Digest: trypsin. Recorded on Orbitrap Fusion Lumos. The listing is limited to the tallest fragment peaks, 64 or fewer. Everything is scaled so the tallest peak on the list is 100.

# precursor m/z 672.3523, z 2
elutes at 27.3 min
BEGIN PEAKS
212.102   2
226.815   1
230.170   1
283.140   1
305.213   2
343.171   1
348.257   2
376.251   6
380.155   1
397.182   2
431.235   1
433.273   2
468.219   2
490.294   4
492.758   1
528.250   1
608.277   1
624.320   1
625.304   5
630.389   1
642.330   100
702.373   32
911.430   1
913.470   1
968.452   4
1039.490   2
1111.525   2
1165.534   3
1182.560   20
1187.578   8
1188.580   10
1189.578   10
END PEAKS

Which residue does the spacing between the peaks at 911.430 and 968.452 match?
The peaks are 57.022 apart, matching glycine (G) with residue mass 57.021.

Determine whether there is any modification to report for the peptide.
Yes, a TMTpro tag on the N-terminus.

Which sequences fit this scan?
(tmtpro)-AGGPDPNANAR
Reliability: 0.99

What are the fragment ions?
ion	m/z
y6	642.330
b5	702.373
b1	376.251
y6-NH3	625.304
y10	968.452
b3	490.294
b2	433.273
a1	348.257
int(PNAN)	397.182
int(PNANA)	468.219
whole tag	305.213
int(PN)	212.102
y3-NH3	343.171
y5-NH3	528.250
b7	913.470
y4	431.235
int(PNA)	283.140
y9	911.430

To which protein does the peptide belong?
Probable transcriptional regulatory protein Bd1964 (Bd1964, P62033), residues 34 to 44.